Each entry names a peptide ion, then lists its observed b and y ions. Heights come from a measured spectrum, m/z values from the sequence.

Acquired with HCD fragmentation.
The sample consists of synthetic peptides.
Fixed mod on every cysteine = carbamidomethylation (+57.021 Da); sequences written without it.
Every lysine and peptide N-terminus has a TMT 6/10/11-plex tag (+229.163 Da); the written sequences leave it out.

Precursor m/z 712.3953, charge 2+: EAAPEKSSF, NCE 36
359.213 (410) b1
430.250 (549) b2
462.255 (30) y6++
501.287 (699) b3
542.824 (180) b6++
586.340 (170) b7++
598.340 (30) b4
629.856 (150) b8++
697.408 (300) y4
727.382 (210) b5
826.451 (60) y5
923.504 (999) y6
994.541 (310) y7
1065.578 (390) y8

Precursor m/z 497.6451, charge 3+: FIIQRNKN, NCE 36
133.061 (50) y1
377.239 (300) b1
444.287 (360) b5++
490.319 (999) y2
501.306 (140) y6++
557.848 (130) y7++
603.407 (509) b3
604.362 (220) y3
731.465 (150) b4
888.521 (30) y5
1001.609 (50) b6

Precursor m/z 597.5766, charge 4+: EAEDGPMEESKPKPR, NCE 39
175.119 (70) y1
272.172 (80) y2
359.213 (140) b1
363.745 (220) y4++
390.929 (230) y6+++
430.250 (190) b2
433.943 (210) y7+++
476.957 (40) y8+++
542.374 (30) y5++
552.988 (270) y10+++
559.292 (270) b3
571.996 (999) y11+++
585.890 (160) y6++
610.338 (100) y12+++
650.411 (210) y7++
674.319 (709) b4
677.031 (110) y14+++
706.045 (60) b13+++
714.932 (330) y8++
726.482 (140) y4
731.341 (759) b5
738.396 (120) b14+++
780.453 (340) y9++
828.979 (140) y10++
831.408 (30) b11++
857.490 (160) y11++
915.003 (90) y12++
959.434 (60) b7
979.524 (30) y13++
1015.043 (60) y14++
1088.477 (50) b8
1217.519 (30) b9

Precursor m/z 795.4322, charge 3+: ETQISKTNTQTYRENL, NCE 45
132.102 (50) y1
246.145 (40) y2
359.213 (999) b1
460.260 (490) b2
531.289 (100) y4
573.350 (210) b6++
588.319 (929) b3
623.874 (70) b7++
680.895 (160) b8++
694.352 (100) y5
701.403 (270) b4
731.419 (90) b9++
788.435 (140) b5
845.972 (20) b11++
923.458 (60) y7
927.504 (20) b12++
1024.506 (40) y8
1138.549 (50) y9
1239.596 (50) y10

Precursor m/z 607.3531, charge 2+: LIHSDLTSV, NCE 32
118.086 (10) y1
205.118 (80) y2
306.166 (30) y3
340.718 (70) b4++
343.254 (30) b1
398.232 (999) b5++
454.774 (360) b6++
456.338 (90) b2
505.298 (160) b7++
548.814 (100) b8++
593.397 (100) b3
680.429 (30) b4
795.456 (130) b5
908.540 (70) b6
1009.588 (10) b7

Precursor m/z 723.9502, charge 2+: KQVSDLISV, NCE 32
205.118 (80) y2
318.202 (10) y3
451.297 (30) b4++
508.811 (999) b5++
565.353 (929) b6++
587.428 (20) b1
621.895 (799) b7++
665.411 (280) b8++
814.555 (10) b3
1016.614 (40) b5
1129.698 (50) b6
1242.782 (20) b7